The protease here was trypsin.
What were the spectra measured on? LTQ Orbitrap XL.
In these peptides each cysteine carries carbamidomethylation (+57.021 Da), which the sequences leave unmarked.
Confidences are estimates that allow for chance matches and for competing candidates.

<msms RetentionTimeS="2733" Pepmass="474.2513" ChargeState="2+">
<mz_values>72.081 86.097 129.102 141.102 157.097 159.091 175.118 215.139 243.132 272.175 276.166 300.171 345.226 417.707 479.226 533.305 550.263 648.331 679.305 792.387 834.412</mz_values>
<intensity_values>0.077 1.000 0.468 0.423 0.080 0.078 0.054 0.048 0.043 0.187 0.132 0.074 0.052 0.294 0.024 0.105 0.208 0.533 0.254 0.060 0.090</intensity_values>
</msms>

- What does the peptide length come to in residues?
  7 residues long.

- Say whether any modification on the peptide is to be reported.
  No modifications to list.

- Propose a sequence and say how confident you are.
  {"LWDKETR": "99%"}

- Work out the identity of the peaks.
  175.118: y1+ | 276.166: y2+ | 533.305: y4+ | 648.331: y5+ | 834.412: y6+ | 417.707: y6++ | 300.171: b2+ | 272.175: a2+ | 86.097: imm. L/I | 159.091: imm. W

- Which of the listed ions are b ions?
  b2.

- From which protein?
  Phosphoribosylaminoimidazole-succinocarboxamide synthase (purC, Q88NG9), residues 200 to 206.